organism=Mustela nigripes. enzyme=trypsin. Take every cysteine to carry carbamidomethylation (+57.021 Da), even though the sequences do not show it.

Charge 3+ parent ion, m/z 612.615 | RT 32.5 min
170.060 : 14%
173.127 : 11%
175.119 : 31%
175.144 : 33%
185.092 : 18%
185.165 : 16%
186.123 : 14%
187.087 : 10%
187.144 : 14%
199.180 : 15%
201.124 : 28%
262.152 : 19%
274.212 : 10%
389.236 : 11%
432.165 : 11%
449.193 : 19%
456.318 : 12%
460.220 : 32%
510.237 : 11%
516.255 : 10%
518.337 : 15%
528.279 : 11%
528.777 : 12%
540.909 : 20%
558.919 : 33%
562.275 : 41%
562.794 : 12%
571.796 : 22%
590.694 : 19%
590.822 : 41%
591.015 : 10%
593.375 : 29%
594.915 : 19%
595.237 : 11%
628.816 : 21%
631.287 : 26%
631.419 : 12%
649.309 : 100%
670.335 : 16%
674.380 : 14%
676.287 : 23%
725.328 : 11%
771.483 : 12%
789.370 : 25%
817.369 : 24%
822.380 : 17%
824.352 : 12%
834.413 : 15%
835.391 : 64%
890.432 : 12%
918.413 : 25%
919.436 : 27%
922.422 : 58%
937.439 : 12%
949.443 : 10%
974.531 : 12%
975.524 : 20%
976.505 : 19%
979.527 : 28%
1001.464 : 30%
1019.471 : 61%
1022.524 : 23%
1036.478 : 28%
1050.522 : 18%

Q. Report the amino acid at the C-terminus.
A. Arginine, i.e. R.

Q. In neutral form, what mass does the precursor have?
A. Take the m/z, subtract 1.00728, multiply what remains by 3, and you get 1834.823 Da.

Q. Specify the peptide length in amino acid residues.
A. The peptide is 16 residues long.

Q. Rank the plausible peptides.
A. GKEGMGAWPSWSLNCR
Match confidence: almost certain, 99%
Close rivals: -

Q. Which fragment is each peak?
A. 175.119 y1; 186.123 b2; 432.165 y3-NH3; 449.193 y3; 510.237 y8(2+); 562.275 y4; 631.287 b7; 649.309 y5; 789.370 a8; 817.369 b8; 835.391 y6; 922.422 y7; 1001.464 b10; 1019.471 y8

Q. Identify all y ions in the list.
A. y1, y3, y4, y5, y6, y7 and y8.

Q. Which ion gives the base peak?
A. What appears at m/z 649.309 is y5, namely the last 5 residues (SLNCR), charge 1+.

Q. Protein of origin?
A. Lysozyme-like protein 4 isoform X1 (LYZL4, A0A8U0SWC1, Mustela putorius), residues 150 to 165.

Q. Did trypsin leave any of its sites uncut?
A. Missed after K2; count 1.